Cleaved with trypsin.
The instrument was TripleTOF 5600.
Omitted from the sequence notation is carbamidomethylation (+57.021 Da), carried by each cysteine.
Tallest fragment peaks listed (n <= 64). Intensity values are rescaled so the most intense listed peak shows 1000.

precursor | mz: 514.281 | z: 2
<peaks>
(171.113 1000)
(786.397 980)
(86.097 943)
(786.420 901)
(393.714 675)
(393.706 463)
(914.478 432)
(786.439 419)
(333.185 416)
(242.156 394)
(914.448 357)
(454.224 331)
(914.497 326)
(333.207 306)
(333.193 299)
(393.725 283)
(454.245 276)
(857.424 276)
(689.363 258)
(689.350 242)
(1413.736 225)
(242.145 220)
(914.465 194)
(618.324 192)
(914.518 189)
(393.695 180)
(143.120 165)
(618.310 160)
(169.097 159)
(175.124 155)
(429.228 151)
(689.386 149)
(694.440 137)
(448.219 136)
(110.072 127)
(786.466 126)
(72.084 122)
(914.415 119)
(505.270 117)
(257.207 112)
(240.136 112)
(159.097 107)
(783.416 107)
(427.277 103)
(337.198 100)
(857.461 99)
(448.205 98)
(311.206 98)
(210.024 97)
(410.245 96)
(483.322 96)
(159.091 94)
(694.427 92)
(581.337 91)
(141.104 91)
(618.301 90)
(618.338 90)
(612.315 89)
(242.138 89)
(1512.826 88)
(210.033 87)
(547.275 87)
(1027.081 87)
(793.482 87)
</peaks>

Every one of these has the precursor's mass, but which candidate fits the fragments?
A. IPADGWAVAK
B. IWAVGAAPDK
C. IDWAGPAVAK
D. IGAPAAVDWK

D, namely IGAPAAVDWK.

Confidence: confident
Marked peaks:
mz,ion
86.097,immonium L/I
143.120,a2+
159.091,immonium W
171.113,b2+
240.136,internal-APA
333.193,y2+
393.714,y7++
410.245,b5+
429.228,y8++
448.219,y3+
505.270,p-H2O++
618.324,y5+
689.363,y6+
786.420,y7+
857.461,y8+
914.478,y9+